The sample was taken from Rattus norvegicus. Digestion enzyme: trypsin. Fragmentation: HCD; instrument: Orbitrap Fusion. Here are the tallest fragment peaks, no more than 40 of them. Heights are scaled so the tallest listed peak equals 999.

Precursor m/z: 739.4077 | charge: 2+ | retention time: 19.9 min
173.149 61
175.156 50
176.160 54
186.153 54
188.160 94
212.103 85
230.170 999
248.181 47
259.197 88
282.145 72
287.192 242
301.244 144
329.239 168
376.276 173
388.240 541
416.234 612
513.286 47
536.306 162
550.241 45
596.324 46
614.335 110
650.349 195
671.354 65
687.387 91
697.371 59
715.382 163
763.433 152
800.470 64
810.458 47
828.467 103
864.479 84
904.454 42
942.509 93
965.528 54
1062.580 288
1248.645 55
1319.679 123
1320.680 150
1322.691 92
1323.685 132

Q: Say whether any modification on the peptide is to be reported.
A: Yes, the peptide is modified: a TMT 6/10/11-plex tag on the N-terminus, carbamidomethylation on C8 and a TMT 6/10/11-plex tag on K9.

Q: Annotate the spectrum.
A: 376.276 y(1) +K[+229.1629], 536.306 y(2) +C[+57.0215], 650.349 y(3) +N, 763.433 y(4) +L, 864.479 y(5) +T, 965.528 y(6) +T, 1062.580 y(7) +P, 287.192 b(1) +[+229.1629]-G, 416.234 b(2) +E, 513.286 b(3) +P, 614.335 b(4) +T, 715.382 b(5) +T, 828.467 b(6) +L, 942.509 b(7) +N, 697.371 b(5)-H2O, 810.458 b(6)-H2O, 259.197 a(1), 388.240 a(2), 687.387 a(5), 800.470 a(6), 230.170 intact tag

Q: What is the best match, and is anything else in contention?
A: [+229.1629]-GEPTTLNC[+57.0215]K[+229.1629]
Certainty: confident

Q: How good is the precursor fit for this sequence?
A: Theoretical m/z = 739.4079, thus error = -0.2 ppm.

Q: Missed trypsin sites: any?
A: None.

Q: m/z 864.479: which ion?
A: At m/z 864.479: y(5), corresponding to the last 5 residues (TLNCK), charge 1+.

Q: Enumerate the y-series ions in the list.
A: y1, y2, y3, y4, y5, y6 and y7.